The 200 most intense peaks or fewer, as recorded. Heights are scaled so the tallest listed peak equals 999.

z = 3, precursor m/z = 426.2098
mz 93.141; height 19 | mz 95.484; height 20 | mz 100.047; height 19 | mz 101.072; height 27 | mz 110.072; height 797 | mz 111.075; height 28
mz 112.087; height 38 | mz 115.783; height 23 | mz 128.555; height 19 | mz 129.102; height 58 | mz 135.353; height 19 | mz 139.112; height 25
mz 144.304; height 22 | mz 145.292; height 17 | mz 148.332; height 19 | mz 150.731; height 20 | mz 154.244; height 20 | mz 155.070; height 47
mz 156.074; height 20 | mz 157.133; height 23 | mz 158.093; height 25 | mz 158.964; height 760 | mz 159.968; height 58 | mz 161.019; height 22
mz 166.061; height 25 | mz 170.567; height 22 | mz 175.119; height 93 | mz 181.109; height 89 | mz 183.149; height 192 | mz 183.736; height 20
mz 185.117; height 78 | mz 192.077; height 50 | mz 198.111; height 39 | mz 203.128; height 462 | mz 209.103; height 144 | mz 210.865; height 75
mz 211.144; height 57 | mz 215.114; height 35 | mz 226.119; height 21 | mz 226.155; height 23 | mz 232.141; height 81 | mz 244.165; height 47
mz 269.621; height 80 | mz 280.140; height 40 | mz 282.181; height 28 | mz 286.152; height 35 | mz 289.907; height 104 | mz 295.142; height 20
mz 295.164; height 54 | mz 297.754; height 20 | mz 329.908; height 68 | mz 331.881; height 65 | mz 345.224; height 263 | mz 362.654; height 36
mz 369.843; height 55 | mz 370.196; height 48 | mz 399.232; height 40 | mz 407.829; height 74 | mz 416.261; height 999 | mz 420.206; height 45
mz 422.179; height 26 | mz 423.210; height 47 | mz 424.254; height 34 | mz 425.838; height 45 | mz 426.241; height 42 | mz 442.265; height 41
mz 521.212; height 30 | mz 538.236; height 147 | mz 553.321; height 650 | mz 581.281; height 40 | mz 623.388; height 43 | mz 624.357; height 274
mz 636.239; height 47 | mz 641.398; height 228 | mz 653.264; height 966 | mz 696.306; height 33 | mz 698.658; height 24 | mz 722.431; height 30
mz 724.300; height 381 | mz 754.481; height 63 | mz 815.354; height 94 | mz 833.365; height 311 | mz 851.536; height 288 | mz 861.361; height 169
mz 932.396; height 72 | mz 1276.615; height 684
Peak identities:
175.119	y1
232.141	y2
345.224	y3
416.261	y4
553.321	y5
624.357	y6
370.196	y7(2+)
286.152	b2
423.210	b3
538.236	b4
269.621	b4(2+)
653.264	b5
724.300	b6
362.654	b6(2+)
861.361	b7
932.396	b8
158.093	y1-NH3
215.114	y2-NH3
399.232	y4-NH3
521.212	b4-NH3
636.239	b5-NH3
422.179	b7-H2O(2+)
696.306	a6
833.365	a7
420.206	precursor-H2O(3+)
1276.615	precursor
181.109	int. AH-CO
209.103	int. AH
280.140	int. AHA
110.072	immonium H
112.087	immonium R-NH3
111.075	immonium H isotope
Best match: REHDDAHAIGR (99%)
PTMs: none
Precursor mass error: +0.6 ppm
Species: Candidatus Nitrosocaldus
Observed mass: 1275.608 Da
Stretches of unproven order: R1-E2

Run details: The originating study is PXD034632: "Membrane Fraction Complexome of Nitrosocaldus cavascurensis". Sample from Candidatus Nitrosocaldus cavascurensis. Sample details: material: cell membrane fraction; medium: freshwater medium with 1 mM ammonium chloride and 1 mM pyruvate; setting: bioreactor batch culture at 68 °C, pH 7.0; extract: n-dodecyl-beta-D-maltoside solubilized membrane proteins, blue-native PAGE gel bands. The proteins were cleaved with trypsin. Analysis was carried out on Q Exactive HF. Charge deconvolution was applied to those fragments whose charge was readable.